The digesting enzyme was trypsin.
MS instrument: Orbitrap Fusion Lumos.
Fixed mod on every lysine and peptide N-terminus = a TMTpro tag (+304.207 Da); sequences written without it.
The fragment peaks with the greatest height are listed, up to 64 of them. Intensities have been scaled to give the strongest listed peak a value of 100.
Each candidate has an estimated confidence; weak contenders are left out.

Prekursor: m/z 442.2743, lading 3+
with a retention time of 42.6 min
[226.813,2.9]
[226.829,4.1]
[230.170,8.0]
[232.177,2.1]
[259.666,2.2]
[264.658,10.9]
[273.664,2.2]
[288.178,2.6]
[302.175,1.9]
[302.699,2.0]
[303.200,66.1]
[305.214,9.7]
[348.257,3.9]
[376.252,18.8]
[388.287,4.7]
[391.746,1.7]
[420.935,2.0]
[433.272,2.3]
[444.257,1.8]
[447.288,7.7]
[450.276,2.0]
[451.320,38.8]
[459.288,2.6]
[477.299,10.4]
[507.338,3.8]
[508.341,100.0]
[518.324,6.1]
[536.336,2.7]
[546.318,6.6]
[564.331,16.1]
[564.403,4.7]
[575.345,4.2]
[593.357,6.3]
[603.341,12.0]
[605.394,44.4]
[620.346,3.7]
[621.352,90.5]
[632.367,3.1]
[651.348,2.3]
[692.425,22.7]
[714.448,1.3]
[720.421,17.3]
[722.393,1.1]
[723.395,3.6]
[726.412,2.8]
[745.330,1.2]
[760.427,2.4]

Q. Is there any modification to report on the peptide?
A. No, nothing to report.

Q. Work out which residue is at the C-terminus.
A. It is lysine (K).

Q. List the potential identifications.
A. {"ATSGVPGK": "99%"}

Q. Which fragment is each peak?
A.
y2 508.341
b4 621.352
y3^2+ 303.200
y3 605.394
y1 451.320
a5 692.425
b1 376.252
b5 720.421
b3 564.331
b4-H2O 603.341
b2 477.299
intact tag 305.214
b3-H2O 546.318
a4 593.357
a1 348.257
a3 536.336
b2-H2O 459.288
Likely interfering peptide: AAAGGQLK (3+), giving b2 447.288, b3 518.324, y2 564.403, b4 575.345, b5 632.367, b6 760.427